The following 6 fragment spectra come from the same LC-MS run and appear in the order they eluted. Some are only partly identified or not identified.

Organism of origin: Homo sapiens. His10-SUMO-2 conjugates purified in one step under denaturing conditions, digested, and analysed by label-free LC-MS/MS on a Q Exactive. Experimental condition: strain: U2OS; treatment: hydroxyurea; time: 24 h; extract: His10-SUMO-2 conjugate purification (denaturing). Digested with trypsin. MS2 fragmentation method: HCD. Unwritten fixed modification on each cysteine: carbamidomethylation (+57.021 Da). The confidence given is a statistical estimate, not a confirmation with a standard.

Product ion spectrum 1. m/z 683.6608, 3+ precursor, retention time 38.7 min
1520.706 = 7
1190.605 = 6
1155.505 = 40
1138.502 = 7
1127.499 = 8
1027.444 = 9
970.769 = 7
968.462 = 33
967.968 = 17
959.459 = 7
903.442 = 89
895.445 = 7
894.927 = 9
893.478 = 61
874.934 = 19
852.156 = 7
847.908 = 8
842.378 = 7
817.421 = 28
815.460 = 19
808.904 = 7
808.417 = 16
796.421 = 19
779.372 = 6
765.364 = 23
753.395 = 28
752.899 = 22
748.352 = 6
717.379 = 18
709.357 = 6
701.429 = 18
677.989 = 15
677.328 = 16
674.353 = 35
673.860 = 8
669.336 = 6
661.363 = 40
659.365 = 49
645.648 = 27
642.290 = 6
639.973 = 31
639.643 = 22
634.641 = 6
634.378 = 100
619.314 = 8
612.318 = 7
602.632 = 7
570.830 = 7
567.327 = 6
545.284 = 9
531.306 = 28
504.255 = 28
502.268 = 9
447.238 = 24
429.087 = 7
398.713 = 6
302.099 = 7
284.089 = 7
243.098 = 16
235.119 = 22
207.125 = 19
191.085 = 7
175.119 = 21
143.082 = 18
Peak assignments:
y1: 175.119
y4: 531.306
y5: 659.365
y6: 796.421
y6^2: 398.713
y7: 893.478
y7^2: 447.238
y12^2: 717.379
y13^2: 752.899
y14^2: 817.421
y15^2: 874.934
y16^2: 903.442
y16^3: 602.632
y17^2: 967.968
y17^3: 645.648
y14-H2O^2: 808.417
y14-NH3^2: 808.904
y16-NH3^2: 894.927
y17-NH3^2: 959.459
b11-H2O: 1138.502
precursor-NH3^3: 677.989
internal-EGD-H2O: 284.089
internal-EGD: 302.099
y13^2 13C: 753.395
y17^2 13C: 968.462
Proposed peptides:
- [+43.0058]-AEGDEAARGQQPHQGLWR [99%]
Calculated monoisotopic mass: 2047.9572 Da
Precursor error: +1.6 ppm

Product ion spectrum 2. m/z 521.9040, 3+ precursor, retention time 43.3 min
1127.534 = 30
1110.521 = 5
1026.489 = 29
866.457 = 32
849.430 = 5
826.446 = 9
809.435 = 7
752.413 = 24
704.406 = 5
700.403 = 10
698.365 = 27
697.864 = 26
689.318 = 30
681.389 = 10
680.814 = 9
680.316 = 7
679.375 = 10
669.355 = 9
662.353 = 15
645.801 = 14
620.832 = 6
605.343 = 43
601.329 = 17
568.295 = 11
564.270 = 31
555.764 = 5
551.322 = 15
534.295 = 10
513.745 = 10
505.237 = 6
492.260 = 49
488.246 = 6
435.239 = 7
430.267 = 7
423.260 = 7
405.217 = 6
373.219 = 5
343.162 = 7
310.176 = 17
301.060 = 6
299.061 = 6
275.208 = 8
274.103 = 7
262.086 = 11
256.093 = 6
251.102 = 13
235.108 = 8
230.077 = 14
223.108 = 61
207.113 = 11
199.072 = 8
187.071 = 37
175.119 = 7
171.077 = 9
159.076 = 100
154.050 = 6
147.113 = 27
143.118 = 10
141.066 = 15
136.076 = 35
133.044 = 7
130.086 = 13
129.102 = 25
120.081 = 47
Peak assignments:
y1: 147.113
y2: 275.208
y3: 435.239
y4: 492.260
y5: 605.343
y6: 752.413
y7: 866.457
y8: 1026.489
y8^2: 513.745
y9: 1127.534
y9^2: 564.270
y10^2: 645.801
y11^2: 689.318
b2: 187.071
b3: 274.103
y1-H2O: 129.102
y1-NH3: 130.086
y7-NH3: 849.430
y8-NH3^2: 505.237
y11-H2O^2: 680.316
b3-H2O: 256.093
a2: 159.076
internal-SY-CO: 223.108
internal-SY: 251.102
internal-TC: 262.086
imm(F): 120.081
imm(C(cam)): 133.044
imm(Y): 136.076
y11-H2O^2 13C: 680.814
Proposed peptides:
- DASYTCNFLGCKK [99%]
Calculated monoisotopic mass: 1562.6857 Da
Precursor error: +2.8 ppm

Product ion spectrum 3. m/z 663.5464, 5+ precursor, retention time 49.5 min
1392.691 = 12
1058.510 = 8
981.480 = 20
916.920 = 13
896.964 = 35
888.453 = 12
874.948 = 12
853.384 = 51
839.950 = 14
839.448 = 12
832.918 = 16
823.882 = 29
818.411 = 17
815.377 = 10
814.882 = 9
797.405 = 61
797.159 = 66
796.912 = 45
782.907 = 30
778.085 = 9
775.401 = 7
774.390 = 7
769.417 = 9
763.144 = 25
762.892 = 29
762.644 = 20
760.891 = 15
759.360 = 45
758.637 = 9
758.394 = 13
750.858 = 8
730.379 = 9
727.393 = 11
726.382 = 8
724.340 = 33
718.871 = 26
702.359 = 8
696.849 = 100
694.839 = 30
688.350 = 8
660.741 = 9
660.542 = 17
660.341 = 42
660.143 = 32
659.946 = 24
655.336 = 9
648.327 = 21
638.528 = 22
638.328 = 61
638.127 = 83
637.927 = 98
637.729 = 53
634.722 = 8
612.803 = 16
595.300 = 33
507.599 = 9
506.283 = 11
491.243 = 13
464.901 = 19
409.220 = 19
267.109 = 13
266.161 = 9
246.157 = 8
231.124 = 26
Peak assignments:
y2: 246.157
y3: 409.220
y4: 595.300
y5: 724.340
y6: 853.384
y7: 981.480
y7^2: 491.243
y10^2: 612.803
y11^2: 648.327
y12: 1392.691
y12^2: 696.849
y12^3: 464.901
y13^2: 760.891
y13^3: 507.599
y14^2: 818.411
y15^2: 874.948
y18^3: 702.359
y20^3: 797.405
y27^5: 637.729
b2: 266.161
b12^2: 718.871
b13^2: 782.907
b14^2: 839.448
b15^2: 896.964
b21^3: 778.085
b13-NH3^2: 774.390
b15-NH3^2: 888.453
precursor-NH3^5: 659.946
internal-HE: 267.109
y27^5 13C: 637.927
y27^5 13C2: 638.127
y27^5 13C3: 638.328
precursor-NH3^5 13C: 660.143
precursor-NH3^5 13C2: 660.341
precursor-NH3^5 13C3: 660.542
b14^2 13C: 839.950
Proposed peptides:
- KHELLNSTREDLQLDKPASGVKEEWYAR via the M+1 peak [90%]
Calculated monoisotopic mass: 3311.6899 Da

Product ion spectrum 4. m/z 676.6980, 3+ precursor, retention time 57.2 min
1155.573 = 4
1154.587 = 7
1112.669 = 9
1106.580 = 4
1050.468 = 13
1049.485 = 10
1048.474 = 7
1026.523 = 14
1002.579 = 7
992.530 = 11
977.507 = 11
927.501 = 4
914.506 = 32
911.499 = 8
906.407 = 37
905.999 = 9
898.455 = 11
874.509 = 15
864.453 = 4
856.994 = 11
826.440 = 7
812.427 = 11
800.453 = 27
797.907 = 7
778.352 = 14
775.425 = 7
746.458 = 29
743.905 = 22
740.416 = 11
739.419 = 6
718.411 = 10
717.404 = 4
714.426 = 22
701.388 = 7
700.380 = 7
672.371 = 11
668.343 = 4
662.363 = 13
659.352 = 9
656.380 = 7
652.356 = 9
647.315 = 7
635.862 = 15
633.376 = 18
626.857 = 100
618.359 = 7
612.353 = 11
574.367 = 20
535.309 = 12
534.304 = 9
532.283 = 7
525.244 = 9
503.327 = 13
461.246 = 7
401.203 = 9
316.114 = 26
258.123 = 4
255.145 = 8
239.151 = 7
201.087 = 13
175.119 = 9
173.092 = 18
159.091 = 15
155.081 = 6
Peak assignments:
y4: 503.327
y5: 574.367
y7: 746.458
y9: 874.509
y10: 1002.579
y14^2: 743.905
y15^2: 800.453
y16^2: 856.994
y17^2: 914.506
b2: 201.087
b3: 316.114
b7: 812.427
b8: 911.499
b9: 1026.523
b10: 1154.587
y17-NH3^2: 905.999
b13-H2O^2: 668.343
a2: 173.092
Proposed peptides:
- AEDLLNRVDQGAATALSRK [99%]
Calculated monoisotopic mass: 2027.0760 Da
Precursor error: -1.9 ppm

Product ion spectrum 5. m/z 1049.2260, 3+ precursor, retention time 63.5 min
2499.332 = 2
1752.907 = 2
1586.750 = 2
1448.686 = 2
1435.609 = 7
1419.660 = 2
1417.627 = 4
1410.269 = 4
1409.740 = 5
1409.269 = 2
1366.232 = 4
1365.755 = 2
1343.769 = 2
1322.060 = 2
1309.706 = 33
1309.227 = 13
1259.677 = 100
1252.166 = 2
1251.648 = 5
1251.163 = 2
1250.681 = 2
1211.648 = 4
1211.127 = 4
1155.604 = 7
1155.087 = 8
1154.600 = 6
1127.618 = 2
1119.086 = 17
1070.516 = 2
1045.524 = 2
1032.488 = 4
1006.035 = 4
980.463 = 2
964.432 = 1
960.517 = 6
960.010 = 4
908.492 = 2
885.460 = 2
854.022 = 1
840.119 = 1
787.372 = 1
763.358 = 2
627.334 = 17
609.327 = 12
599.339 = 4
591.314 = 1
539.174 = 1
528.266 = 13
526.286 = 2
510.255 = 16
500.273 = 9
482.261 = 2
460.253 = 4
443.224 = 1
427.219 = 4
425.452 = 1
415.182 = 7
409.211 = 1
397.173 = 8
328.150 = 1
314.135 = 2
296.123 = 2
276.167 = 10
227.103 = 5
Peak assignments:
y4: 460.253
y9^2: 500.273
y10: 1127.618
y16^2: 885.460
y18^2: 1006.035
y20^2: 1119.086
y21^2: 1154.600
y22^2: 1211.127
y23^2: 1259.677
y25^2: 1365.755
y26^2: 1409.269
b3: 328.150
b4: 415.182
b5: 528.266
b6: 627.334
b9: 908.492
y4-NH3: 443.224
y16-NH3: 1752.907
y23-H2O^2: 1250.681
y23-NH3^2: 1251.163
b4-H2O: 397.173
b5-H2O: 510.255
b6-H2O: 609.327
a6: 599.339
internal-PE: 227.103
internal-PES-H2O: 296.123
internal-PES: 314.135
internal-PESI: 427.219
internal-PESIV: 526.286
Proposed peptides:
- TPESIVPIAPELQPSTSRNQLVTPEPTSR via the M+1 peak [90%]
Calculated monoisotopic mass: 3143.6463 Da

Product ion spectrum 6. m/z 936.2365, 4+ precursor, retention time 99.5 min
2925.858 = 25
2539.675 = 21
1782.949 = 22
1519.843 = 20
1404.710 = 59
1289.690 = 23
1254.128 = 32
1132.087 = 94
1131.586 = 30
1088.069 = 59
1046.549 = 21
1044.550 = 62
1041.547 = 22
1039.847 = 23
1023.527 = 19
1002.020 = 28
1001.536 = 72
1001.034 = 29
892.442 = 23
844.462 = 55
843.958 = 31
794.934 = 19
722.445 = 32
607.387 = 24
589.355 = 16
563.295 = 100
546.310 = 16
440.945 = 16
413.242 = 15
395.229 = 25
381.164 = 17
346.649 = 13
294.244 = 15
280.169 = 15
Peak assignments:
y9: 1046.549
y11: 1289.690
y12: 1404.710
y14^2: 794.934
y15^2: 844.462
y15^3: 563.295
y19^2: 1001.536
y22^2: 1132.087
y24^2: 1254.128
y30^3: 1039.847
b7: 722.445
b6-H2O: 607.387
internal-PLTT: 413.242
Proposed peptides:
- VLPLTTPLVDGEDESSSGASVVAIDN[+0.9840]KIEQAMDLVK [70%]
- VLPLTTPLVDGEDESSSGASVVAIDNKIEQAMDLVK via the M+1 peak [10%]
- VLPLTTPLVDGEDESSSGASVVAIDNKIEQ[+0.9840]AMDLVK [10%]